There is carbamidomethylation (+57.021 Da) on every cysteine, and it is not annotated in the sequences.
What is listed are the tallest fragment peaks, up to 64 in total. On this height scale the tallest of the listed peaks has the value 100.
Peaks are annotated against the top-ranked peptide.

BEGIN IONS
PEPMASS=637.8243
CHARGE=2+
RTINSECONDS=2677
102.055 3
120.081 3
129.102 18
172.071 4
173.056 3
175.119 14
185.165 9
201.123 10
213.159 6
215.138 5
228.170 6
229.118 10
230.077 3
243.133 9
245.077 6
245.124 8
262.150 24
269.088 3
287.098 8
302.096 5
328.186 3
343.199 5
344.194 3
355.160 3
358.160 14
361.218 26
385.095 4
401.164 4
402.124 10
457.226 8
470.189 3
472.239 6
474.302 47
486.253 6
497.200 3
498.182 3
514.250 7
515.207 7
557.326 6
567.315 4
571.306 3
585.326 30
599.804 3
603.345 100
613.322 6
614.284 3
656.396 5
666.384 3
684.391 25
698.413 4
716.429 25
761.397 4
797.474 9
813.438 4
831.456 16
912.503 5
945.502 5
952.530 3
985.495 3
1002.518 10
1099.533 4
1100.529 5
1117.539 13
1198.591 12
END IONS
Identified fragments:
  175.119 y1 +R
  761.397 y7
  302.096 b3 +DAD
  514.250 b5 +LV
  613.322 b6 +V
  1100.529 b11
  571.306 y11-H2O^2+
  486.253 a5
  102.055 immonium E
Putative peptide: DADLVVLEGMGR, 90%
Modifications: none
Monoisotopic mass: 1273.6336 Da
Precursor error: +0.3 ppm
Matched intensity: 8%
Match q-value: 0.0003
Precursor neutral mass: 1273.634 Da
Order not fixed by the main ion series: D1-D3, L4-V5, L7-G11
Apparently also in the isolation window: VKDEIVLDGNDIELVSR (3+, m/z 638.68): b2 228.170, y2 262.150, b3 343.199, y3 361.218, b4 472.239, y4 474.302, b5 585.326, y5 603.345, b6 684.391, y6 716.429, b7 797.474, y7 831.456, b8 912.503, y8 945.502, y9 1002.518, b11 1198.591

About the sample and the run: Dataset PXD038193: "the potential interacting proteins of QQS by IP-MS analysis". The sample was taken from Arabidopsis thaliana. The study looks for proteins that interact with QQS in Arabidopsis anthers at flower stages 12-15. Anthers from plants overexpressing tagged QQS (35S:QQS-Flag or 35S:QQS-GFP) and from wild type were immunoprecipitated with anti-FLAG or anti-GFP and analysed by MS. Wild type serves as the background control for each tag. Conditions of this sample: material: anthers; time: flower stage 12-15; genotype: QQS overexpression (35S:QQS-GFP); extract: anti-GFP immunoprecipitation. Peptides were generated by digestion with trypsin. MS instrument: LTQ | fragmentation: HCD.